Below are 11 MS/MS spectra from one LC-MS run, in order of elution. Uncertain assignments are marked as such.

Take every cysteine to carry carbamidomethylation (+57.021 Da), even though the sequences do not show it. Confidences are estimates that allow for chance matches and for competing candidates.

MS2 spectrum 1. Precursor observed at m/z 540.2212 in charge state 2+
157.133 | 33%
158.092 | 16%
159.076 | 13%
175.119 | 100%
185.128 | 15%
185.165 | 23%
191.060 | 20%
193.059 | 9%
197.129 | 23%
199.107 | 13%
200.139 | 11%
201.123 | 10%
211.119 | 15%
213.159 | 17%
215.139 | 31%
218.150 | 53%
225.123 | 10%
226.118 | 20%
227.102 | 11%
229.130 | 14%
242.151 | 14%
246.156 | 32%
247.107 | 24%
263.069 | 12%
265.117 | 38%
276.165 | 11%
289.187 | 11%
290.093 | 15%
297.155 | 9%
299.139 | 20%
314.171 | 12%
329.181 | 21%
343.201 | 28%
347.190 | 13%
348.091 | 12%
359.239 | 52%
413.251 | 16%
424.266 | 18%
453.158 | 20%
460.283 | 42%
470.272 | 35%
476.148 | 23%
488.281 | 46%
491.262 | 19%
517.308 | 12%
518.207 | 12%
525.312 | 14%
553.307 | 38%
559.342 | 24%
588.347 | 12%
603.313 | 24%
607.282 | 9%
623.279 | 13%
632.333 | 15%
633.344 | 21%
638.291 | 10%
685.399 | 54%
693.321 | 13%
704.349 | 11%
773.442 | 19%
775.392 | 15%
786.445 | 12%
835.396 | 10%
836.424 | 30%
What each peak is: no assignments
Best candidate: no confident match
A peptide near this m/z would explain some peaks: ARPVEPEGFDDVKR (3+), giving 175.119: y1 | 424.266: b4 | 517.308: y4 | 553.307: b5 | 632.333: y5 | 836.424: b8

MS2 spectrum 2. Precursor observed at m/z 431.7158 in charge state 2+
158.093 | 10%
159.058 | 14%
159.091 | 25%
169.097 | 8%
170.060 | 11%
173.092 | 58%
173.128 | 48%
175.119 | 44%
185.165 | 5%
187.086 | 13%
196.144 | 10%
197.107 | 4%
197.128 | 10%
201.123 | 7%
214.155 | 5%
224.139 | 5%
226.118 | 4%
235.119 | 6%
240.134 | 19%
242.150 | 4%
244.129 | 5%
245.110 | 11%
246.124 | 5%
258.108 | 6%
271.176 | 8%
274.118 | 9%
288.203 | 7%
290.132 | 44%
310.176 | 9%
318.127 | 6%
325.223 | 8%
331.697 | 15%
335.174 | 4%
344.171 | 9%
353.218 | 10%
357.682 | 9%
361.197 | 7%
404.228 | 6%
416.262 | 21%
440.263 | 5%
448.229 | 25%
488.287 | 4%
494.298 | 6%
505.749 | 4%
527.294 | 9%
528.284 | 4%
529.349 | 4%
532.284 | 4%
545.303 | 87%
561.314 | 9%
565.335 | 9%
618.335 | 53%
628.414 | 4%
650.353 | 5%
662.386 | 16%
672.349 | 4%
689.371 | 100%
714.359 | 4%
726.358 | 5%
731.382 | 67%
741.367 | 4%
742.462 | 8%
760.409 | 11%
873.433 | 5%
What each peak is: no assignments
Best candidate: unknown
A peptide near this m/z would explain some peaks: TAAGLSWR (2+), giving 173.092: b2 | 175.119: y1 | 244.129: b3 | 361.197: y2 | 448.229: y3 | 561.314: y4 | 618.335: y5 | 689.371: y6 | 760.409: y7

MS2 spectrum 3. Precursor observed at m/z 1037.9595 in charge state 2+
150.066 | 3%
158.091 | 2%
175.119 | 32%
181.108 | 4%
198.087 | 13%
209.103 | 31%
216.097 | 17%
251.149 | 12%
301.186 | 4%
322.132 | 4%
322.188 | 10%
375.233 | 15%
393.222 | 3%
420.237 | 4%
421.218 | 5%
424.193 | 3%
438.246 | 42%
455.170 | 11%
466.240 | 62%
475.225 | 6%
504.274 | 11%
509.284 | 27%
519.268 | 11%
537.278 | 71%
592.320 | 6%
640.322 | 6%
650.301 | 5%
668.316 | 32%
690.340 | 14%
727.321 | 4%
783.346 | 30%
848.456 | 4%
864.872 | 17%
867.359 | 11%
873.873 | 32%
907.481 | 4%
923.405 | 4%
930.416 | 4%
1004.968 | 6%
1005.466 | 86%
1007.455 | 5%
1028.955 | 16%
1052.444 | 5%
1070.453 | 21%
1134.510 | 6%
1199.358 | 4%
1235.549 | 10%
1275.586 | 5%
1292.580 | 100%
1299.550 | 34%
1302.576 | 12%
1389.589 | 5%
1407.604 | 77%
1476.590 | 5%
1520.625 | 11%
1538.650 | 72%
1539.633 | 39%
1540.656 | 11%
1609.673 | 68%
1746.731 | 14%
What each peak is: no assignments
Best candidate: unassigned

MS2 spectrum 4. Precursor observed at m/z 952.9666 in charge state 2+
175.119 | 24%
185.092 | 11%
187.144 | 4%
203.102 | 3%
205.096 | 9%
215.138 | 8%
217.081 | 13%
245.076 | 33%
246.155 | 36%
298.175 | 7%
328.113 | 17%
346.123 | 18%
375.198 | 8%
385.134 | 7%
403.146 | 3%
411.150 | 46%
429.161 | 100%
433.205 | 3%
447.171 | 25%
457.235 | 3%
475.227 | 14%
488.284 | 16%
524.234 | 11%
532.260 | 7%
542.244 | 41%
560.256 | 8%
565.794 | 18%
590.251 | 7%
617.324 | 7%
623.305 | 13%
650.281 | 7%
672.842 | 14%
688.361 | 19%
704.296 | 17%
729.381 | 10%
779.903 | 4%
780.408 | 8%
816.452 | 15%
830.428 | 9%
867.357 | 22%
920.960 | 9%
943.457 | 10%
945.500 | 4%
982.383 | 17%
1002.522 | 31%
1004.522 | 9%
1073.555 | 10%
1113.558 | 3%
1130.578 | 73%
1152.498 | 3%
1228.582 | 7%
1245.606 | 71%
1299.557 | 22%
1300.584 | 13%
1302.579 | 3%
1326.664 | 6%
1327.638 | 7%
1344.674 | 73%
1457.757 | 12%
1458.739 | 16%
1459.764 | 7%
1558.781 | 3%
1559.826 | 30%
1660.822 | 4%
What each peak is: no assignments
Best candidate: unknown
A peptide near this m/z would explain some peaks: DETTIVDGAGEKAEIEAR (2+), giving 175.119: y1 | 245.076: b2 | 246.155: y2 | 346.123: b3 | 375.198: y3 | 447.171: b4 | 488.284: y4 | 560.256: b5 | 617.324: y5 | 688.361: y6 | 816.452: y7 | 945.500: y8 | 1002.522: y9 | 1073.555: y10 | 1130.578: y11 | 1245.606: y12 | 1344.674: y13 | 1457.757: y14

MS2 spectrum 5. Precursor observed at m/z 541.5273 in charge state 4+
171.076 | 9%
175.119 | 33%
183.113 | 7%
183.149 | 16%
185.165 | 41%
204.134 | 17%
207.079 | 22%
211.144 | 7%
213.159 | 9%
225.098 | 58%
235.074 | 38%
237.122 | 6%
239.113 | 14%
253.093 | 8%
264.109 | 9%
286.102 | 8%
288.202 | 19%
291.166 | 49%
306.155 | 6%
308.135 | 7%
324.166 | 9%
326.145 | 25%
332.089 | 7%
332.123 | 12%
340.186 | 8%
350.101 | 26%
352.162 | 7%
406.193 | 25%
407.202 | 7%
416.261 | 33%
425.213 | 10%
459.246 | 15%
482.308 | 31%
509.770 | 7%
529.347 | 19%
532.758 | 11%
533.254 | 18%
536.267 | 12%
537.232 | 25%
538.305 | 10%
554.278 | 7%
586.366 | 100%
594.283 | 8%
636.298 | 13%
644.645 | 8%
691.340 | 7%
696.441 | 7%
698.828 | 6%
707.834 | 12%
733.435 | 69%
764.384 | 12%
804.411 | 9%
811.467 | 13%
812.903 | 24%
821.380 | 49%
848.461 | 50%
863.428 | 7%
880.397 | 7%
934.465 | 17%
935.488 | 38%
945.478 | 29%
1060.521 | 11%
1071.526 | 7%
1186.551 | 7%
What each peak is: 185.165: a2 | 204.134: y2 | 213.159: b2 | 291.166: y3 | 306.155: VSH-H2O internal | 308.135: SHT-H2O internal | 324.166: VSH internal | 326.145: SHT internal | 340.186: PIE internal | 352.162: VDH internal | 406.193: y4 | 425.213: VSHT internal | 536.267: y10++ | 537.232: y5 | 554.278: PIEVD internal | 636.298: y6 | 691.340: PIEVDH internal | 698.828: y13-H2O++ | 707.834: y13++ | 812.903: y15++ | 821.380: y8 | 863.428: y16++ | 934.465: y9 | 1071.526: y10 | 1186.551: y11
Best candidate: IVSHTPIEVDHLGQVMDSGK with an M+1 precursor
Probability: 90%
Not ruled out: nothing close
PTMs: none; Bonds covered: 13 of 19

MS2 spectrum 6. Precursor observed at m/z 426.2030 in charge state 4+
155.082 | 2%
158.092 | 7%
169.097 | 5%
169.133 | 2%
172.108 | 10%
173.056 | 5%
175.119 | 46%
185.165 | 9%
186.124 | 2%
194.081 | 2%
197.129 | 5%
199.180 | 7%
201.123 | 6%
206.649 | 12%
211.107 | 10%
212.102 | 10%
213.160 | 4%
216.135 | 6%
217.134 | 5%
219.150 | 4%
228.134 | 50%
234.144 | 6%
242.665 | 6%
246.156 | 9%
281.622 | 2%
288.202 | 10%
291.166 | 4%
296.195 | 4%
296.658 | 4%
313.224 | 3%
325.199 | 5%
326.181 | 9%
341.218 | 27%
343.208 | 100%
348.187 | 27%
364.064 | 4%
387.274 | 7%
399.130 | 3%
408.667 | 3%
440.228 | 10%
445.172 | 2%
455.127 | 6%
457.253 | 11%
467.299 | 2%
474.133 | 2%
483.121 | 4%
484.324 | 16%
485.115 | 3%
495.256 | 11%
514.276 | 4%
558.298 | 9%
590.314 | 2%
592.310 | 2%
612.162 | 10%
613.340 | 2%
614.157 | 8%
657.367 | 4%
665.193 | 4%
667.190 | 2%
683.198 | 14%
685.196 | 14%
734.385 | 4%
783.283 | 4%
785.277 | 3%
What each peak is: no assignments
Best candidate: unassigned

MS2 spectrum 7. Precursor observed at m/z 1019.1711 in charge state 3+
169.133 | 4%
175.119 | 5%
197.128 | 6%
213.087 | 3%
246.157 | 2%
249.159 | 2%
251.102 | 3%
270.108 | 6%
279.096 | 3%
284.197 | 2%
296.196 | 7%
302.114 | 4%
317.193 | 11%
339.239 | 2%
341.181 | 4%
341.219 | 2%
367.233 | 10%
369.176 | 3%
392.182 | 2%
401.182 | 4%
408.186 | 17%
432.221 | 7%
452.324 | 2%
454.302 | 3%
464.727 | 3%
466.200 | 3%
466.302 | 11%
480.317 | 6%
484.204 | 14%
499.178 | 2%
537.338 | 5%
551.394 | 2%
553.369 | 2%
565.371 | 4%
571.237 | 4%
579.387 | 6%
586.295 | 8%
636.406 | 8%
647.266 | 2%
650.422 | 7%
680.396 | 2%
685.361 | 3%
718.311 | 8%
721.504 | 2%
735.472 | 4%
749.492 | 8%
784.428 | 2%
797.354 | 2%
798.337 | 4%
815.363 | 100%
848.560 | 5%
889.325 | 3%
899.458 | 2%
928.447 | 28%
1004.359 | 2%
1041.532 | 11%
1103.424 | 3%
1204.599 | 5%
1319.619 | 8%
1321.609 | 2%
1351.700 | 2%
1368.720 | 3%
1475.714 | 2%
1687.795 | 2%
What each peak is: no assignments
Best candidate: unidentified

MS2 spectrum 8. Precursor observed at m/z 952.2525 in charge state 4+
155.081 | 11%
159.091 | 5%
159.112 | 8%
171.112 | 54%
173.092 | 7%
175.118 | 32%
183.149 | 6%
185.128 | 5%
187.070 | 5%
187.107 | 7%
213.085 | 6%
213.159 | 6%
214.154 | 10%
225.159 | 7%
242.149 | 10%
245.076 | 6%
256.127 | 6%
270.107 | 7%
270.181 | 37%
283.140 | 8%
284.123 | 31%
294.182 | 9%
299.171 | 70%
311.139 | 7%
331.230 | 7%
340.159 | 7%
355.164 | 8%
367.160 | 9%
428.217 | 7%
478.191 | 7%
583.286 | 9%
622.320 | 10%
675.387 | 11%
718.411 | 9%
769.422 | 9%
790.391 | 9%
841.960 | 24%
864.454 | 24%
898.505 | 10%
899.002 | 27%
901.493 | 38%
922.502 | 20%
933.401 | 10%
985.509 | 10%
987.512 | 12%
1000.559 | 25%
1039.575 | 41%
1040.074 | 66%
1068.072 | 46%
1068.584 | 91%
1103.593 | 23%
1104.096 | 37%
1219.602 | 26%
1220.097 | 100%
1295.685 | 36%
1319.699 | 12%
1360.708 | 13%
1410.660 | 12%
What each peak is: no assignments
Best candidate: no peptide assigned

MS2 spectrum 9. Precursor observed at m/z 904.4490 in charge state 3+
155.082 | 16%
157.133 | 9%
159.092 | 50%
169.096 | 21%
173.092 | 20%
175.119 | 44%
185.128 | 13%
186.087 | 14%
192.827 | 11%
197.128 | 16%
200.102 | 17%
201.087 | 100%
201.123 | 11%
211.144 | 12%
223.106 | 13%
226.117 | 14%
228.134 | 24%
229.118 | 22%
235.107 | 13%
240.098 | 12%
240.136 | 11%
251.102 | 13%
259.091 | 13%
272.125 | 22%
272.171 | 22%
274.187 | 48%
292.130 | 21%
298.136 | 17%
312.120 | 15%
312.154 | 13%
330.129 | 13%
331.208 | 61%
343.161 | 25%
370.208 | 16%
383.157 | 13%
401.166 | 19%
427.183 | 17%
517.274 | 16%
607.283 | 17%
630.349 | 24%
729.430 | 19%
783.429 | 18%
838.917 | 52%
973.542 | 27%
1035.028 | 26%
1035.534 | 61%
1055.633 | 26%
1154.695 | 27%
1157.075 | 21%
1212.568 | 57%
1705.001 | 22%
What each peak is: no assignments
Best candidate: no reliable match

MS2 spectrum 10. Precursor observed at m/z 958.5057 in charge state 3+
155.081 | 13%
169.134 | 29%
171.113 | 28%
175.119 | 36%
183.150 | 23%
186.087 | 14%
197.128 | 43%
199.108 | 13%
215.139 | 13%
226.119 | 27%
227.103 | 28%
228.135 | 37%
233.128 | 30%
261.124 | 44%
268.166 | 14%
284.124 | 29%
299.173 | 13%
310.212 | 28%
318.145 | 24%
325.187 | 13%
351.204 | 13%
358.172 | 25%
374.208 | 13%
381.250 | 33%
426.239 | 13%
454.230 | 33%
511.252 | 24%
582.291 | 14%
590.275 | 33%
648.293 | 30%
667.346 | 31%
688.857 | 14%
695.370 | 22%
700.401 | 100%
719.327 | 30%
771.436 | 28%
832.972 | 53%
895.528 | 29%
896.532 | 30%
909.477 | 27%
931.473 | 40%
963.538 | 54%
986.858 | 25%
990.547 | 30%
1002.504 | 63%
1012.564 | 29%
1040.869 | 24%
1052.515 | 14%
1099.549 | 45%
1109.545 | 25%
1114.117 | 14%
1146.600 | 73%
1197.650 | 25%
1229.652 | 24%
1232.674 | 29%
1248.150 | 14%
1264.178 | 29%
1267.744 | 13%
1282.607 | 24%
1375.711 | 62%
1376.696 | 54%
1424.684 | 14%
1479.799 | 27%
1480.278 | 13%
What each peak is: no assignments
Best candidate: no peptide assigned

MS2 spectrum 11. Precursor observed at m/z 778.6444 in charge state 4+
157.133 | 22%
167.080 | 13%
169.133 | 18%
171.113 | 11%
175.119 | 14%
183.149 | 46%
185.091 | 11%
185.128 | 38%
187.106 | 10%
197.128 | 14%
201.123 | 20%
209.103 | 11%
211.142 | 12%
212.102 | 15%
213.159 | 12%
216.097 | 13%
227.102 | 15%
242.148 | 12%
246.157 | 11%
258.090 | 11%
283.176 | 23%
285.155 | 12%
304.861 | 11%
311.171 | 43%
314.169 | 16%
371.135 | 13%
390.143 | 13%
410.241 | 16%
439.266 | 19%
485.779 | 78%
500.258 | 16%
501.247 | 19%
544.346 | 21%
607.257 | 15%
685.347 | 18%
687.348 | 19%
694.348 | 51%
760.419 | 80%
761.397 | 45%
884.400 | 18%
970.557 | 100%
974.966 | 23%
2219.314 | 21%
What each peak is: no assignments
Best candidate: unknown

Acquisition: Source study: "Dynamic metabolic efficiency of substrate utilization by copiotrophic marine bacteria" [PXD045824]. Species listed for the study: Alteromonas macleodii and Ruegeria pomeroyi DSS-3. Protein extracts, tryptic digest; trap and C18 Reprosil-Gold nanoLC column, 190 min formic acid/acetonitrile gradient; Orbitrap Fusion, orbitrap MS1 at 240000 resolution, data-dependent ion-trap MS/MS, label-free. Sample conditions: strain: DSS-3; material: cells; medium: acetate. Cleaved with trypsin. Instrument for these spectra: Orbitrap Fusion.